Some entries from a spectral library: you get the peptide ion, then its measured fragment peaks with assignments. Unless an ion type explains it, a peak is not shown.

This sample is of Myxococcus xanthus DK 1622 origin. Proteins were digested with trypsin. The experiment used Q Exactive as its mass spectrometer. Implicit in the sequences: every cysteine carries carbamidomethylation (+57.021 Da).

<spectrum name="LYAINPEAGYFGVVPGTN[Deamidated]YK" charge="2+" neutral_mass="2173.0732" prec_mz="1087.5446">
<mz_array>157.1335 185.1286 212.1033 227.1027 228.1341 235.1076 249.1598 256.1292 277.1548 298.1396 299.1717 310.1761 341.1460 348.1918 371.1562 412.1814 425.2035 433.2807 461.2754 462.2332 518.2246 526.2519 534.2201 558.2928 575.3206 583.2711 662.3145 665.2932 680.3251 779.3957 784.3860 800.3873 935.4767 1082.5521 1245.6179 1302.6394 1373.6755 1599.7726 1713.8190</mz_array>
<intensity_array>67 58 37 58 70 46 218 25 448 80 111 288 34 594 344 27 84 86 46 104 46 36 57 46 50 39 109 48 999 170 32 40 103 90 28 97 60 238 76</intensity_array>
<ion>"AI-CO internal" "AI internal" "NP internal" "PE internal" "IN internal" "YA internal" "a(2)" "PGT internal" "b(2)" "PEA internal" "AIN internal" "y(2)" "NPE internal" "b(3)" "PGTN[Deamidated] internal" "NPEA internal" "y(3)" "a(4)" "b(4)" "YAIN internal" "PEAGY internal" "y(4)" "PGTN[Deamidated]Y internal" "b(5)-NH3" "b(5)" "y(5)" "y(6)-H2O" "PEAGYF internal" "y(6)" "y(7)" "b(7)-NH3" "y(15)^2" "y(9)" "y(10)" "y(11)" "y(12)" "y(13)" "y(15)" "y(16)"</ion>
</spectrum>
Est. probability: 0.99

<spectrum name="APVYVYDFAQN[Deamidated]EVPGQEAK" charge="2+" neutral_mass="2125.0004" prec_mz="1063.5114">
<mz_array>147.1132 169.0974 169.1335 197.1283 218.1494 235.1439 250.1565 258.1083 263.1389 268.1657 283.1409 329.1827 330.1670 347.1931 360.1930 403.2347 412.1818 431.2256 441.2000 458.2232 483.2218 502.3041 530.2984 532.2745 611.3154 612.2990 629.3253 728.3951 808.3867 857.4361 955.4508 972.4642 1083.4966 1100.5238 1171.5673 1433.6604 1596.7188 1695.7789 1858.8416</mz_array>
<intensity_array>25 197 78 108 70 53 31 46 63 171 47 47 44 27 178 135 84 238 58 44 98 127 157 45 62 27 999 148 62 178 55 174 93 46 85 109 164 60 43</intensity_array>
<ion>"y(1)" "b(2)" "PV-CO internal" "PV internal" "y(2)" "VY-CO internal" "b(3)-H2O" "QE internal" "VY internal" "b(3)" "PGQ internal" "y(3)-H2O" "y(3)-NH3" "y(3)" "PVY internal" "a(4)" "PGQE internal" "b(4)" "N[Deamidated]EVP internal" "y(4)-NH3" "PGQEA internal" "a(5)" "b(5)" "y(5)" "y(6)-H2O" "y(6)-NH3" "y(6)" "y(7)" "b(7)" "y(8)" "b(8)" "y(9)" "y(10)-NH3" "y(10)" "y(11)" "y(13)" "y(14)" "y(15)" "y(16)"</ion>
</spectrum>
Est. probability: 0.99

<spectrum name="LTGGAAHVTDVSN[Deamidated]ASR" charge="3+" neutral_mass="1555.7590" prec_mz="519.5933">
<mz_array>110.0717 158.0925 173.1284 175.1189 183.1121 186.0873 187.1442 197.1286 201.1232 209.1048 209.1406 215.1390 237.1345 287.1357 333.1882 535.2476 543.7614 546.2780 634.3146 671.8207 722.3441 749.3481 850.3899 949.4601 1086.5135</mz_array>
<intensity_array>999 49 77 279 39 80 355 48 74 59 74 174 98 38 230 128 126 112 149 209 191 121 421 288 82</intensity_array>
<ion>"imm(H)" "y(1)-NH3" "VT-CO internal" "y(1)" "VT-H2O internal" "GGA internal" "a(2)" "b(2)-H2O" "VT internal" "AH internal" "HV-CO internal" "b(2)" "HV internal" "TGGA internal" "y(3)" "y(5)" "y(10)^2" "b(12)-H2O^2" "y(6)" "y(14)^2" "y(15)^2" "y(7)" "y(8)" "y(9)" "y(10)"</ion>
</spectrum>
Est. probability: 0.98

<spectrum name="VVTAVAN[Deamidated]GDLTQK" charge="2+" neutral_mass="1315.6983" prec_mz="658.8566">
<mz_array>101.0714 129.1025 130.0865 143.1180 145.0971 147.1129 171.1130 171.1491 173.0921 173.1283 183.1129 199.1440 201.1234 230.1133 254.1501 257.1626 258.1438 272.1603 275.1715 282.1809 300.1914 325.1867 343.1967 343.2341 353.2182 359.1196 371.2288 376.2185 452.2855 470.2965 471.2928 473.7451 489.3023 604.3308 643.3386 661.3515 758.3654 776.3771 829.3989 847.4153 928.4785 946.4858 1017.5273 1100.5562 1118.5706</mz_array>
<intensity_array>37 53 32 90 199 60 132 982 427 64 40 738 106 38 116 56 101 348 100 264 257 46 75 100 447 47 396 202 37 47 18 33 141 43 17 252 44 548 65 999 17 310 134 36 335</intensity_array>
<ion>"imm(Q)" "y(1)-H2O" "y(1)-NH3" "AV-CO internal" "TA-CO internal" "y(1)" "AV internal" "a(2)" "TA internal" "VT-CO internal" "VT-H2O internal" "b(2)" "VT internal" "TQ internal" "VTA-H2O internal" "y(2)-H2O" "y(2)-NH3" "VTA internal" "y(2)" "b(3)-H2O" "b(3)" "LTQ-H2O internal" "LTQ internal" "a(4)" "b(4)-H2O" "AN[Deamidated]GD internal" "b(4)" "y(3)" "b(5)-H2O" "b(5)" "y(4)-H2O" "y(9)^2" "y(4)" "y(5)" "y(6)-H2O" "y(6)" "y(7)-H2O" "y(7)" "y(8)-H2O" "y(8)" "y(9)-H2O" "y(9)" "y(10)" "y(11)-H2O" "y(11)"</ion>
</spectrum>
Est. probability: 0.99